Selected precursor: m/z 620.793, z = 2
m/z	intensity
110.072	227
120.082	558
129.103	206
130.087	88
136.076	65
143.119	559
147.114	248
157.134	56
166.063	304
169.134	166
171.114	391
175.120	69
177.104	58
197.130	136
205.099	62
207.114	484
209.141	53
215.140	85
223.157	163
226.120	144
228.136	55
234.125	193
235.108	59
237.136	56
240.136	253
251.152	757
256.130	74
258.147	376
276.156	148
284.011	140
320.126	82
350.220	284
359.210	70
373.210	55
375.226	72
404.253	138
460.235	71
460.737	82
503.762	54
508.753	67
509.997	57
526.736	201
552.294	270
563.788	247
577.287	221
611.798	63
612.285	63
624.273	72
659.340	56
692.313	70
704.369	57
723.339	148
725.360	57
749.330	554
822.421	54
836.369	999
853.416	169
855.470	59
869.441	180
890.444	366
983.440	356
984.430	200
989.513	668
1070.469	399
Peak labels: 147.11 y1; 276.16 y2; 375.23 y3; 577.29 y5; 692.31 y6; 749.33 y7; 836.37 y8; 983.44 y9; 1070.47 y10; 171.11 b2; 258.15 b3; 129.10 y1-H2O; 130.09 y1-NH3; 526.74 y10-H2O(2+); 240.14 b3-H2O; 143.12 a2; 207.11 internal SF-CO; 235.11 internal SF; 120.08 imm(F)
Peptide candidates:
1. GLSFSGDSDVEK	99%
PTMs: none
Theoretical neutral mass: 1239.5619 Da
Backbone bonds with an ion: 9 of 11
Neutral mass: 1239.571 Da
Residues the ladder does not order: G1-L2, S8-D9

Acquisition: The biological material was derived from Homo sapiens. The experiment used HCD for fragmentation.